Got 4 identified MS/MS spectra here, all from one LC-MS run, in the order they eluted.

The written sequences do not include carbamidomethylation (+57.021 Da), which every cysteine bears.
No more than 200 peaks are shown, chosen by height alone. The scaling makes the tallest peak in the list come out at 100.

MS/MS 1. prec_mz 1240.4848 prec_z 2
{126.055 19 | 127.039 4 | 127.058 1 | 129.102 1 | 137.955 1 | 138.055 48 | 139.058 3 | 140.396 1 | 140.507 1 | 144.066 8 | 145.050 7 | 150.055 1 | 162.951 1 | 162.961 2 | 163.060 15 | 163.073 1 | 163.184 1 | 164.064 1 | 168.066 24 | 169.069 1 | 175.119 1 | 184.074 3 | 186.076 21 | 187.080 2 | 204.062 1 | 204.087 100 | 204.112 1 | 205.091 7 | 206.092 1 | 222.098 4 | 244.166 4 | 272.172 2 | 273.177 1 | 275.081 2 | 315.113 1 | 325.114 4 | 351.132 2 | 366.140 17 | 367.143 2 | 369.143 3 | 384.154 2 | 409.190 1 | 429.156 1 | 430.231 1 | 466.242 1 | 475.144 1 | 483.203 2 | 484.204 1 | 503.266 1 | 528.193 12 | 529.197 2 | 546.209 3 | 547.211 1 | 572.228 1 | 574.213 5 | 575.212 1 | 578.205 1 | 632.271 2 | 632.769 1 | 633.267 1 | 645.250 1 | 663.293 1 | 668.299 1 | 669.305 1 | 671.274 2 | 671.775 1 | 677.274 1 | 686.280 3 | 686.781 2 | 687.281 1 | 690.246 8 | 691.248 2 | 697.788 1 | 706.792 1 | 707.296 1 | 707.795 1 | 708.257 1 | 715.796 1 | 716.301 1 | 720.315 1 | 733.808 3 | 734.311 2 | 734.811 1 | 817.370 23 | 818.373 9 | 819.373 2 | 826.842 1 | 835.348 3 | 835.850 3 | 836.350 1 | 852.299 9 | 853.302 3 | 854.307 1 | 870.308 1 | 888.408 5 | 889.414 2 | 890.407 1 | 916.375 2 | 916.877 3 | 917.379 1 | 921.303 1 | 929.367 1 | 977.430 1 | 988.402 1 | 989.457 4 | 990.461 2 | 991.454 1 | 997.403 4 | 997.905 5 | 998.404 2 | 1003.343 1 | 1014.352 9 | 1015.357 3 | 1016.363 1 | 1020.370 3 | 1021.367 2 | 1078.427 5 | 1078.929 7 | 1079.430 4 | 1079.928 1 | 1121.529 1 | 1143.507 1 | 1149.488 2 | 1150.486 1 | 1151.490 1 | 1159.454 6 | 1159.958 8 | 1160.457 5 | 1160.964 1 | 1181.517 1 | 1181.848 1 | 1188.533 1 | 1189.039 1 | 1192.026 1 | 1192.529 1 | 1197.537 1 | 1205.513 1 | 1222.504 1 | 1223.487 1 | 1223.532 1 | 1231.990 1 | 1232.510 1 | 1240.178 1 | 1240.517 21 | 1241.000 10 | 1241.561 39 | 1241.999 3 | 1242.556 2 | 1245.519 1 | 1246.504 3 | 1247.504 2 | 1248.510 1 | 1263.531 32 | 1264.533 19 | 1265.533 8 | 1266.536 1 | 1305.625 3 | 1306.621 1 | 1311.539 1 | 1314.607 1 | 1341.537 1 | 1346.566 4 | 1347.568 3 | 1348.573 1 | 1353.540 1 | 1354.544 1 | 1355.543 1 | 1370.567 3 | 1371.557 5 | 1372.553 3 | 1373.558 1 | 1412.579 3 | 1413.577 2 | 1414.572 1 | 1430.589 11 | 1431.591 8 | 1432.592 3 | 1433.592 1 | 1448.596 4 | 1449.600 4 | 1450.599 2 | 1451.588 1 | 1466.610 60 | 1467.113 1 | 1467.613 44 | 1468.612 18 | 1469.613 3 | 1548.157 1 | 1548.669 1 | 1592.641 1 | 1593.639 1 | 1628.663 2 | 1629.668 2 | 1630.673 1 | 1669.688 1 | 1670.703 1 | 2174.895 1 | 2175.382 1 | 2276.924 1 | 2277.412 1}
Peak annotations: 244.166 -> y2; 503.266 -> y4; 817.370 -> y7; 888.408 -> y8; 989.457 -> y9; 1149.488 -> y10; 275.081 -> b2; 1020.370 -> b9; 129.102 -> y1-18; 429.156 -> b4-18; 138.055 -> HexNAc fragment; 144.066 -> HexNAc fragment; 168.066 -> HexNAc-2H2O; 186.076 -> HexNAc-H2O; 204.087 -> HexNAc; 366.140 -> HexHexNAc; 528.193 -> Hex2HexNAc; 632.271 -> Y0^2; 733.808 -> Y1^2; 835.348 -> Y2^2; 916.375 -> Y3^2; 997.403 -> Y4^2; 1078.427 -> Y5^2; 1263.531 -> Y0; 1466.610 -> Y1; 1669.688 -> Y2; 315.113 -> internal PGC; 475.144 -> internal PGCC; 574.213 -> internal PGCCV; 139.058 -> HexNAc fragment iso1; 169.069 -> HexNAc-2H2O iso1; 187.080 -> HexNAc-H2O iso1; 205.091 -> HexNAc iso1; 206.092 -> HexNAc iso2; 367.143 -> HexHexNAc iso1; 529.197 -> Hex2HexNAc iso1; 575.212 -> internal PGCCV iso1; 632.769 -> Y0^2 iso1; 633.267 -> Y0^2 iso2; 734.311 -> Y1^2 iso1; 734.811 -> Y1^2 iso2; 818.373 -> y7 iso1; 819.373 -> y7 iso2; 835.850 -> Y2^2 iso1; 836.350 -> Y2^2 iso2; 889.414 -> y8 iso1; 916.877 -> Y3^2 iso1; 917.379 -> Y3^2 iso2; 990.461 -> y9 iso1; 997.905 -> Y4^2 iso1; 998.404 -> Y4^2 iso2; 1021.367 -> b9 iso1; 1078.929 -> Y5^2 iso1; 1079.430 -> Y5^2 iso2; 1079.928 -> Y5^2 iso3; 1150.486 -> y10 iso1; 1151.490 -> y10 iso2; 1264.533 -> Y0 iso1; 1265.533 -> Y0 iso2; 1266.536 -> Y0 iso3; 1467.613 -> Y1 iso1; 1468.612 -> Y1 iso2; 1469.613 -> Y1 iso3; 1670.703 -> Y2 iso1
Top hit: N[+1216.4229]CTAPGCCVPK
Certainty: 0.90
Modified residues: an N-glycan of composition HexNAc2Hex5 on N1 | Formula: C95H158N18O52S3 | Explained intensity: 62% | Bond coverage: 6 of 10 | Precursor neutral mass: 2478.955 Da

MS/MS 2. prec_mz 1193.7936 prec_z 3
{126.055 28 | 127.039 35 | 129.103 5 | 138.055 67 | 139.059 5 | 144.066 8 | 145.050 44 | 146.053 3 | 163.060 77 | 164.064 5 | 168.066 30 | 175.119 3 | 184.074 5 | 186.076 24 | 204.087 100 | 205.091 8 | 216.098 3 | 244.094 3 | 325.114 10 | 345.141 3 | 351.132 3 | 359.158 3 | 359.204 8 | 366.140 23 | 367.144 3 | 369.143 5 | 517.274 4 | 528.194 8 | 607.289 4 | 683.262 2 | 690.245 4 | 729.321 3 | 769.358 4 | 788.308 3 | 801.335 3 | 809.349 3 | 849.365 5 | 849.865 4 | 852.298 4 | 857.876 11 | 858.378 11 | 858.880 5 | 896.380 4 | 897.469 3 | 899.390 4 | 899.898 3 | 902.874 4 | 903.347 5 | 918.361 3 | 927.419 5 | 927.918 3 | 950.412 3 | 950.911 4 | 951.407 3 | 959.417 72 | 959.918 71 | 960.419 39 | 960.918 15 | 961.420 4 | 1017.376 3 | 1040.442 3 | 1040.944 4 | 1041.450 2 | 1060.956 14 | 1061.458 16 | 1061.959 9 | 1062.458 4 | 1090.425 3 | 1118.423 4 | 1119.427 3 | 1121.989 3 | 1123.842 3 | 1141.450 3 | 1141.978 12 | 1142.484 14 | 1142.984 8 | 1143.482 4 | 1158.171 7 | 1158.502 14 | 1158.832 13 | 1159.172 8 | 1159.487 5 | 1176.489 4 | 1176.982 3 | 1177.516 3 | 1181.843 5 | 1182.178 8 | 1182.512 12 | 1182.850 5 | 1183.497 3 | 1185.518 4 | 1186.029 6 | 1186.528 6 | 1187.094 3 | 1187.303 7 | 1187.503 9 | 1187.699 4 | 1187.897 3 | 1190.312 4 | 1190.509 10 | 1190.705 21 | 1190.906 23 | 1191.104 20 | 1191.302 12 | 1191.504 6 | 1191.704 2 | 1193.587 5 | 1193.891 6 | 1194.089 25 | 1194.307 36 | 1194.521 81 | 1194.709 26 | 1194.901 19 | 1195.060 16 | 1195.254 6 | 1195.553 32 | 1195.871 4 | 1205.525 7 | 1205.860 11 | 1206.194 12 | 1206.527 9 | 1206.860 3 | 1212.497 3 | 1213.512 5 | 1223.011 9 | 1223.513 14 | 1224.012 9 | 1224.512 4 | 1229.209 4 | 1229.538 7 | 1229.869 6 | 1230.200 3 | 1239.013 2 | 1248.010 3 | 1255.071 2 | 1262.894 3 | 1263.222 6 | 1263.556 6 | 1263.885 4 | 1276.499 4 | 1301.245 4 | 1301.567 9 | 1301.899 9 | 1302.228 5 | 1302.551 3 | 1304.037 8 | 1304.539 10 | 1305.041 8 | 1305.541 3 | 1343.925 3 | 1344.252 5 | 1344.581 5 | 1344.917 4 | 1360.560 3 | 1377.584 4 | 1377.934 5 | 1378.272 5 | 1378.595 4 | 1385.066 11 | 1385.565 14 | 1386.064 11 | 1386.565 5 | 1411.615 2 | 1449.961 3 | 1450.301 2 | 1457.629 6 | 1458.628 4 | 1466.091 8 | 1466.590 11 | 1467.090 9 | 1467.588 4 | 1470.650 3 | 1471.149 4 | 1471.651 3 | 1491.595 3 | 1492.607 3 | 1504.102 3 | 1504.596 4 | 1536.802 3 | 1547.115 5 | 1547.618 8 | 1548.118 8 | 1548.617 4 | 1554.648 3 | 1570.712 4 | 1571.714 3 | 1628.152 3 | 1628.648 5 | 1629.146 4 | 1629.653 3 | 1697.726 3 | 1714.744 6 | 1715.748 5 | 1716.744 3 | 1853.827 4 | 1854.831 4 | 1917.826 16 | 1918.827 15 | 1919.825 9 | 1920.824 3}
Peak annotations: 175.119 -> y1; 359.204 -> y3; 607.289 -> y5; 809.349 -> y7; 896.380 -> y8; 801.335 -> y14^2; 138.055 -> HexNAc fragment; 144.066 -> HexNAc fragment; 168.066 -> HexNAc-2H2O; 186.076 -> HexNAc-H2O; 204.087 -> HexNAc; 366.140 -> HexHexNAc; 528.194 -> Hex2HexNAc; 857.876 -> Y0^2; 959.417 -> Y1^2; 1060.956 -> Y2^2; 1141.978 -> Y3^2; 1223.011 -> Y4^2; 1304.037 -> Y5^2; 1714.744 -> Y0; 1917.826 -> Y1; 139.059 -> HexNAc fragment iso1; 205.091 -> HexNAc iso1; 367.144 -> HexHexNAc iso1; 858.378 -> Y0^2 iso1; 858.880 -> Y0^2 iso2; 959.918 -> Y1^2 iso1; 960.419 -> Y1^2 iso2; 960.918 -> Y1^2 iso3; 1061.458 -> Y2^2 iso1; 1061.959 -> Y2^2 iso2; 1062.458 -> Y2^2 iso3; 1142.484 -> Y3^2 iso1; 1142.984 -> Y3^2 iso2; 1143.482 -> Y3^2 iso3; 1223.513 -> Y4^2 iso1; 1224.012 -> Y4^2 iso2; 1224.512 -> Y4^2 iso3; 1304.539 -> Y5^2 iso1; 1305.041 -> Y5^2 iso2; 1305.541 -> Y5^2 iso3; 1715.748 -> Y0 iso1; 1716.744 -> Y0 iso2; 1918.827 -> Y1 iso1; 1919.825 -> Y1 iso2; 1920.824 -> Y1 iso3
Top hit: IPTDMFN[+1864.6342]SSDTM[+15.9949]PSR
Certainty: 0.90
Modified residues: an N-glycan of composition HexNAc2Hex9 on N7 and oxidation on M12 | Formula: C140H227N21O82S2 | Explained intensity: 38% | Bond coverage: 6 of 14 | Precursor neutral mass: 3578.359 Da

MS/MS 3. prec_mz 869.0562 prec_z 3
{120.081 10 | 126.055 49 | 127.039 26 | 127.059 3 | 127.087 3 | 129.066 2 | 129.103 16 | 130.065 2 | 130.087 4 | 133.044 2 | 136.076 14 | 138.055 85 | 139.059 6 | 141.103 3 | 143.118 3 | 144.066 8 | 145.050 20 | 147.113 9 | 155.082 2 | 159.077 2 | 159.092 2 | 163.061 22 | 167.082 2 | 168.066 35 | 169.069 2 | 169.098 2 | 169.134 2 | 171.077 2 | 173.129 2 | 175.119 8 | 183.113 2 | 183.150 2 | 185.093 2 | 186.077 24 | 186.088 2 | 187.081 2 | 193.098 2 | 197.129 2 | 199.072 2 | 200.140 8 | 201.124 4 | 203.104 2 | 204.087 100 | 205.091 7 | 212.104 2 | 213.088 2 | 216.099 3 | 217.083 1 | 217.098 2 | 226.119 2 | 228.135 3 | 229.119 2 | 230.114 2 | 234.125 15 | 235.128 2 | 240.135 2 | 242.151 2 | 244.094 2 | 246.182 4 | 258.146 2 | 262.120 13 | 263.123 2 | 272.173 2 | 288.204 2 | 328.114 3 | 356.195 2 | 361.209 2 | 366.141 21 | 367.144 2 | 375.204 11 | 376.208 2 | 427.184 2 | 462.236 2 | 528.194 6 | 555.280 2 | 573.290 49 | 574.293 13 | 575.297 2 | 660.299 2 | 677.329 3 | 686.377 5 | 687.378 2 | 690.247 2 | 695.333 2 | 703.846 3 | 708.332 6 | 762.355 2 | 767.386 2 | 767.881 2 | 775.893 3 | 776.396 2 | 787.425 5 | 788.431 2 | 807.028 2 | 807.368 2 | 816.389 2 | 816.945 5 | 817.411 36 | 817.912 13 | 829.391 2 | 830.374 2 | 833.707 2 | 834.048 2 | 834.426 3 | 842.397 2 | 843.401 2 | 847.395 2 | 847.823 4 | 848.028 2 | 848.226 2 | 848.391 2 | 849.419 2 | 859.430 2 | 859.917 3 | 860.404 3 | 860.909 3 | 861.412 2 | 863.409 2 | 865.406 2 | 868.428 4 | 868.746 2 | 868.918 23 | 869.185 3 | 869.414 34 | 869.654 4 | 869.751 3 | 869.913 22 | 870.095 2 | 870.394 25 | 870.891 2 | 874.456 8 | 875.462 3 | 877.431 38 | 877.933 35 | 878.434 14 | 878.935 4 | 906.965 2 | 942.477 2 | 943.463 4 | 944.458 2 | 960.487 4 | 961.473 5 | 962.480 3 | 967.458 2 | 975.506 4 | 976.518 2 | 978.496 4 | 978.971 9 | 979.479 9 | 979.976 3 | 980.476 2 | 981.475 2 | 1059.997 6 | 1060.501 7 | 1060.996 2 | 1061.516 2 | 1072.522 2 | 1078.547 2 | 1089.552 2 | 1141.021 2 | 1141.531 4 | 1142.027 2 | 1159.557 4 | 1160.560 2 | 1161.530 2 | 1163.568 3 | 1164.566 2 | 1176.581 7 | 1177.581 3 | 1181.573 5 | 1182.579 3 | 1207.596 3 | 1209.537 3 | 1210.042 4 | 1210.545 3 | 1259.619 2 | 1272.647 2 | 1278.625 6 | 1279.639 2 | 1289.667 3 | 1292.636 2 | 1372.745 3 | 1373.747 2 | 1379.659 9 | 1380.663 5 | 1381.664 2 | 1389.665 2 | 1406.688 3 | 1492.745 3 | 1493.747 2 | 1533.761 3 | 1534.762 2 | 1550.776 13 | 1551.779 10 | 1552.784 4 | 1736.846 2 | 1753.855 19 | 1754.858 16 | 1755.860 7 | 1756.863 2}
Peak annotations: 147.113 -> y1; 246.182 -> y2; 573.290 -> y5; 686.377 -> y6; 787.425 -> y7; 874.456 -> y8; 975.506 -> y9; 1176.581 -> y11; 1289.667 -> y12; 262.120 -> b2; 375.204 -> b3; 677.329 -> b6; 865.406 -> b8; 978.496 -> b9; 129.103 -> y1-18; 130.087 -> y1-17; 1159.557 -> y11-17; 848.391 -> b8-17; 960.487 -> b9-18; 961.473 -> b9-17; 234.125 -> a2; 138.055 -> HexNAc fragment; 144.066 -> HexNAc fragment; 168.066 -> HexNAc-2H2O; 186.077 -> HexNAc-H2O; 204.087 -> HexNAc; 366.141 -> HexHexNAc; 528.194 -> Hex2HexNAc; 775.893 -> Y0^2; 877.431 -> Y1^2; 978.971 -> Y2^2; 1059.997 -> Y3^2; 1141.021 -> Y4^2; 1550.776 -> Y0; 1753.855 -> Y1; 173.129 -> internal IS-28; 183.113 -> internal IS-18; 185.093 -> internal PD-28; 201.124 -> internal IS; 213.088 -> internal PD; 216.099 -> internal NT; 328.114 -> internal PDD; 427.184 -> internal PDDV; 462.236 -> internal FISN; 120.081 -> immonium F; 139.059 -> HexNAc fragment iso1; 169.069 -> HexNAc-2H2O iso1; 187.081 -> HexNAc-H2O iso1; 205.091 -> HexNAc iso1; 235.128 -> a2 iso1; 263.123 -> b2 iso1; 367.144 -> HexHexNAc iso1; 376.208 -> b3 iso1; 574.293 -> y5 iso1; 575.297 -> y5 iso2; 687.378 -> y6 iso1; 776.396 -> Y0^2 iso1; 788.431 -> y7 iso1; 875.462 -> y8 iso1; 877.933 -> Y1^2 iso1; 878.434 -> Y1^2 iso2; 878.935 -> Y1^2 iso3; 962.480 -> b9-17 iso1; 976.518 -> y9 iso1; 979.479 -> Y2^2 iso1; 979.976 -> Y2^2 iso2; 980.476 -> Y2^2 iso3; 1060.501 -> Y3^2 iso1; 1060.996 -> Y3^2 iso2; 1141.531 -> Y4^2 iso1; 1142.027 -> Y4^2 iso2; 1160.560 -> y11-17 iso1; 1177.581 -> y11 iso1; 1551.779 -> Y0 iso1; 1552.784 -> Y0 iso2; 1754.858 -> Y1 iso1; 1755.860 -> Y1 iso2; 1756.863 -> Y1 iso3
Top hit: NFISN[+1054.3700]TSTIPDDVK
Certainty: 0.90
Modified residues: an N-glycan of composition HexNAc2Hex4 on N5 | Formula: C107H173N19O55 | Explained intensity: 57% | Bond coverage: 9 of 13 | Precursor neutral mass: 2604.147 Da

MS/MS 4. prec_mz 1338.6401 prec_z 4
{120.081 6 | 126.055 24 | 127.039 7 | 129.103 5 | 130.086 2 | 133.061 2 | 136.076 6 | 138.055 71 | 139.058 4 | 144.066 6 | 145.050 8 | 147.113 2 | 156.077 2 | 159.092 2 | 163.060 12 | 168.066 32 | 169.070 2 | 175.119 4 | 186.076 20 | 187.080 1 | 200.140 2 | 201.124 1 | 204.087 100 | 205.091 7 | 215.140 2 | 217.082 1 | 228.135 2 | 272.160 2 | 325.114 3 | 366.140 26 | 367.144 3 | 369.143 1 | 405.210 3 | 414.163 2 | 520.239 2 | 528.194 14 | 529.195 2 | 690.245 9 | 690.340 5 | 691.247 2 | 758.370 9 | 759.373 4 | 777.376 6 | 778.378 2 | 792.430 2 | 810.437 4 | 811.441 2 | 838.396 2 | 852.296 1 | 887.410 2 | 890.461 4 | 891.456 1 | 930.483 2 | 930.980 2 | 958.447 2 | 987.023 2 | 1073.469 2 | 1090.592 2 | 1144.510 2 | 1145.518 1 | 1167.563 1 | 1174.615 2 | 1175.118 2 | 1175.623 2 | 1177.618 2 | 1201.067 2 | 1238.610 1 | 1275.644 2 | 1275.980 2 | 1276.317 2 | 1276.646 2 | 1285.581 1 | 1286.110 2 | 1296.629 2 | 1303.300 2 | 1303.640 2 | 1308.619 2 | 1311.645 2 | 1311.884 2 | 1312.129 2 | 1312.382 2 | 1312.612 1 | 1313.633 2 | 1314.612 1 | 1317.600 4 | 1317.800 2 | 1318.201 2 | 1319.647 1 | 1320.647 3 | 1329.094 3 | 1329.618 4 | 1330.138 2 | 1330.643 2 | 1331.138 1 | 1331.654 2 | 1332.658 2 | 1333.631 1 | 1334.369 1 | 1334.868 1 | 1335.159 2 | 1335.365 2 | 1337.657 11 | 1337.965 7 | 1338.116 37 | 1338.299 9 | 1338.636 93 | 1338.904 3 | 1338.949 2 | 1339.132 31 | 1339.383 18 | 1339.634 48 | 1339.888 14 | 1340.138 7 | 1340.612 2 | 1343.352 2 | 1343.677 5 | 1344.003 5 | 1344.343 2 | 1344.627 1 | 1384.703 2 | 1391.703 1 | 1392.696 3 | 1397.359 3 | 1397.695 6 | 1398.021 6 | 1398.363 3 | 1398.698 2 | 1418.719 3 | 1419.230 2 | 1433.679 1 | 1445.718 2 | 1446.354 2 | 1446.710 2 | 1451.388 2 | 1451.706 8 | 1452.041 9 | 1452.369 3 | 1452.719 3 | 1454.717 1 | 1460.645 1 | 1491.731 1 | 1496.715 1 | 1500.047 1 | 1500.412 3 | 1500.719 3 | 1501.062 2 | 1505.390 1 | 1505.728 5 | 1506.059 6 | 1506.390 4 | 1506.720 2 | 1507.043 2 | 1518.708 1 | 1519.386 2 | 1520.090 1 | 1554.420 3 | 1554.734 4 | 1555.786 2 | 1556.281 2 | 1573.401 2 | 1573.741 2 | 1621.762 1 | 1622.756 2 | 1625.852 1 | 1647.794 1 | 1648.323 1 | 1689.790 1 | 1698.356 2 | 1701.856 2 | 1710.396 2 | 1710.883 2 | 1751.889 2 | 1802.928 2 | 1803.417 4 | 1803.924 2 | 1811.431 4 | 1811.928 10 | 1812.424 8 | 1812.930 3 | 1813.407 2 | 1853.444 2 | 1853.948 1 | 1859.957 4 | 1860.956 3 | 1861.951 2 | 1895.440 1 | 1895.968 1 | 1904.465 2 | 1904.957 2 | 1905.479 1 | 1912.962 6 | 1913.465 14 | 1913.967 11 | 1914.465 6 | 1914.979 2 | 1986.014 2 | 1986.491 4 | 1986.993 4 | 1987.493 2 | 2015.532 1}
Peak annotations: 175.119 -> y1; 405.210 -> y3; 520.239 -> y4; 690.340 -> y6; 777.376 -> y7; 890.461 -> y8; 1177.618 -> y11; 1625.852 -> y15; 1859.957 -> y17; 930.483 -> y17^2; 987.023 -> y18^2; 228.135 -> b2; 200.140 -> a2; 138.055 -> HexNAc fragment; 144.066 -> HexNAc fragment; 168.066 -> HexNAc-2H2O; 186.076 -> HexNAc-H2O; 204.087 -> HexNAc; 366.140 -> HexHexNAc; 528.194 -> Hex2HexNAc; 1275.644 -> Y2^3; 1811.431 -> Y1^2; 1912.962 -> Y2^2; 1338.116 -> p^4; 201.124 -> internal SL; 215.140 -> internal LT; 217.082 -> internal DT; 120.081 -> immonium F; 139.058 -> HexNAc fragment iso1; 169.070 -> HexNAc-2H2O iso1; 187.080 -> HexNAc-H2O iso1; 205.091 -> HexNAc iso1; 367.144 -> HexHexNAc iso1; 529.195 -> Hex2HexNAc iso1; 778.378 -> y7 iso1; 930.980 -> y17^2 iso1; 1275.980 -> Y2^3 iso1; 1276.317 -> Y2^3 iso2; 1276.646 -> Y2^3 iso3; 1811.928 -> Y1^2 iso1; 1812.424 -> Y1^2 iso2; 1812.930 -> Y1^2 iso3; 1860.956 -> y17 iso1; 1861.951 -> y17 iso2; 1913.465 -> Y2^2 iso1; 1913.967 -> Y2^2 iso2; 1914.465 -> Y2^2 iso3
Top hit: NLTAIENFNSTLQLPHTFSLSSILSGLDTER with an N-glycan of about 1931 Da, composition not settled, taking the precursor as the M+2 isotope peak
Certainty: 0.90
Precursor neutral mass: 5350.531 Da

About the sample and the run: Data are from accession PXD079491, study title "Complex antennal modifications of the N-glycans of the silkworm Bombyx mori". The sample was taken from Bombyx mori. Silkworm proteins, HILIC-enriched and trypsin-digested in solution (or gel bands in-gel digested), run on an Ultimate 3000 nano-HPLC with PepMap precolumn and a Q Exactive HF by LC-MS/MS. The sample: extract: HILIC glycopeptide enrichment, trypsin in-solution digest. Digestion: trypsin. Instrument: Q Exactive HF, HCD.